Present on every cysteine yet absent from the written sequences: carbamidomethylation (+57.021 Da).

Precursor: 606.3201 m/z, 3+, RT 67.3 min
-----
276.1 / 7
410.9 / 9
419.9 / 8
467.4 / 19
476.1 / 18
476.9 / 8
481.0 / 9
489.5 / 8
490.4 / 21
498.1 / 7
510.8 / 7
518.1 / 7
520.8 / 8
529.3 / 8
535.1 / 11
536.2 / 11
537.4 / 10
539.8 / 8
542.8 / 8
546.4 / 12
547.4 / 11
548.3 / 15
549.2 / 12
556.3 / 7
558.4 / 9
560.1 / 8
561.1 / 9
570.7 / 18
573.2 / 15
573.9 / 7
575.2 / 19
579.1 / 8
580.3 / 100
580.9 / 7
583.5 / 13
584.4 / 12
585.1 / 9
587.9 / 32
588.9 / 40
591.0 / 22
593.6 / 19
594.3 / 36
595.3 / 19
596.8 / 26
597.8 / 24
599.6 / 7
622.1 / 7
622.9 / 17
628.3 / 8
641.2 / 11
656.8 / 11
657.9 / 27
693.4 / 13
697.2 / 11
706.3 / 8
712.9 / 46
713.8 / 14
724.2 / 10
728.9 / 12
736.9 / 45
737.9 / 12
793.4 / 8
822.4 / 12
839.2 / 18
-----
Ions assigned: b12-H2O^2+ = 588.9 | b6 = 594.3 | b6 isotope = 595.3 | y7 = 839.2 | b8 = 822.4 | b13^2+ = 641.2 | y6 = 724.2 | y9^2+ = 498.1 | y2 = 276.1 | y4-H2O = 518.1
Suggested sequence: KAPAIIIDGVDTSEMTR - confident, 99%
Elemental formula: C77H133N21O27S
Theoretical neutral mass: 1815.9400 Da
Explained intensity: 17%
Cleavages seen: 6 of 16
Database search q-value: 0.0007
Precursor neutral mass: 1815.938 Da

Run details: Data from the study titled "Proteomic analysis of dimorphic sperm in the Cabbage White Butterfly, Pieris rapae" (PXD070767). Sample origin: Pieris rapae rapae. Sperm from ejaculatory duct separated by panning in PBS with protease inhibitor, pelleted; tryptic peptides on 50 cm PepMap C18, 240 min gradient, Orbitrap Fusion Lumos DDA positive mode, CID MS2; label-free quantification in Proteome Discoverer 2.4. Recorded for this sample: health: wild-caught adult male. Peptides were produced with trypsin as the protease. Peptides were fragmented with CID and the spectra were recorded on Orbitrap Fusion Lumos. Low-resolution MS/MS; allow 0.5 m/z on fragment masses.